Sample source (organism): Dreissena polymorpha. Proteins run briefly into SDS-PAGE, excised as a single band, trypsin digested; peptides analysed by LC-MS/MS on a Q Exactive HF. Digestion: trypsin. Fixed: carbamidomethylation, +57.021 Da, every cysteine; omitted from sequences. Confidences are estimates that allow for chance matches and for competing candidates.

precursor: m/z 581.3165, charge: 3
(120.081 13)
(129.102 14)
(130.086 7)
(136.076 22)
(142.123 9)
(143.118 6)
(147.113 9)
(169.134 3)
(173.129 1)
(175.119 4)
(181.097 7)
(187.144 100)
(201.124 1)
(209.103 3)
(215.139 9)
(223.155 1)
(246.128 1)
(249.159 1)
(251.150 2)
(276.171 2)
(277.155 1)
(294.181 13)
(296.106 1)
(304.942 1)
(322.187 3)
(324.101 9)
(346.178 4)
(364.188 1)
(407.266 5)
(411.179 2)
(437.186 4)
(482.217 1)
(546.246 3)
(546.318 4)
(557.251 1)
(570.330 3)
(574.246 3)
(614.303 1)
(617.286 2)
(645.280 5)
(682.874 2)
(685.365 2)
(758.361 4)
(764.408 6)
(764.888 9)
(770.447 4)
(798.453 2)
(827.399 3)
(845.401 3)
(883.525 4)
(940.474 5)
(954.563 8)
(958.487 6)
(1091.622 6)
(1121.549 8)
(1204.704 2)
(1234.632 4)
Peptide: TIYCLHALSLYLFK (confidence 99%)
Mods: only the fixed ones
Formula: C84H128N18O20S
Monoisotopic mass: 1740.9273 Da
Mass error: +0.2 ppm
Share of listed intensity explained: 75%
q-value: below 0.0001
From protein: Ras GTPase-activating-like protein IQGAP1 (DPMN_106592, A0A9D4K591)
Protein's organism: Dreissena polymorpha
Residues the ladder does not order: T1-I2, S9-L10
Annotation: 120.081 -> immonium F, 129.102 -> y1-18, 130.086 -> y1-17, 136.076 -> immonium Y, 147.113 -> y1, 173.129 -> int(LS-28), 187.144 -> a2, 201.124 -> int(LS), 209.103 -> int(HA), 215.139 -> b2, 223.155 -> int(LH-28), 251.150 -> int(LH), 276.171 -> y2-18, 277.155 -> y2-17, 294.181 -> y2, 296.106 -> int(YC-28), 322.187 -> int(LHA), 324.101 -> int(YC), 346.178 -> int(SLY-18), 364.188 -> int(SLY), 407.266 -> y3, 411.179 -> int(CLH), 437.186 -> int(IYC), 482.217 -> int(CLHA), 546.318 -> y9^2, 570.330 -> y4, 574.246 -> int(YCLH), 682.874 -> y11^2, 764.408 -> y12^2, 770.447 -> y6, 883.525 -> y7, 954.563 -> y8, 1091.622 -> y9, 1204.704 -> y10